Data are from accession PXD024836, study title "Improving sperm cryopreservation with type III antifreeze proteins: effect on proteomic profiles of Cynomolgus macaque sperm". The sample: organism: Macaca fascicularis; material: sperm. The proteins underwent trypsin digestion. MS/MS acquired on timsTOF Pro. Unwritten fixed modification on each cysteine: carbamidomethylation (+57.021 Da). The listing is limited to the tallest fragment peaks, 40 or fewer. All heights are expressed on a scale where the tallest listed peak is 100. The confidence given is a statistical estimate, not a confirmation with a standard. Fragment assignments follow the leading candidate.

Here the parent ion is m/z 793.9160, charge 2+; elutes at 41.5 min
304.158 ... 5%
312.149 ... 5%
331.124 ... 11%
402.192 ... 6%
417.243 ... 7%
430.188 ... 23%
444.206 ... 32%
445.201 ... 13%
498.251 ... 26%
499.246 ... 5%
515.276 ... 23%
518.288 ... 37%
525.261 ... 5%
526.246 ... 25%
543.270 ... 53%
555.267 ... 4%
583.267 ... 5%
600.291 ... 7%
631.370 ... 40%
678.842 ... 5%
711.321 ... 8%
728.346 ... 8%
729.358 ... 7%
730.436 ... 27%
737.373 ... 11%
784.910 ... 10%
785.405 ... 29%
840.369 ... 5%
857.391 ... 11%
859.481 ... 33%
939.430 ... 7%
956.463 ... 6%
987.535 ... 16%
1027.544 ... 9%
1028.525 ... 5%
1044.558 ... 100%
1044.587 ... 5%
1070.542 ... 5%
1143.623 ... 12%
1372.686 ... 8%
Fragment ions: 304.158 (y2); 417.243 (y3); 518.288 (y4); 631.370 (y5); 730.436 (y6); 859.481 (y7); 987.535 (y8); 1044.558 (y9); 1143.623 (y10); 1372.686 (y12); 737.373 (y13++); 444.206 (b4); 543.270 (b5); 600.291 (b6); 728.346 (b7); 857.391 (b8); 956.463 (b9); 1027.544 (y9-NH3); 312.149 (b3-H2O); 525.261 (b5-H2O); 526.246 (b5-NH3); 583.267 (b6-NH3); 711.321 (b7-NH3); 840.369 (b8-NH3); 939.430 (b9-NH3); 515.276 (a5); 784.910 (prec-H2O++); 785.405 (prec-NH3++); 331.124 (int. TDN); 430.188 (int. TDNV)
Assignment: ITDNVGQEVITLER
Posterior probability: 0.99
Elemental formula: C67H115N19O25; Calculated mass: 1585.8312 Da; Bonds covered: 11 of 13; Measured neutral mass: 1585.817 Da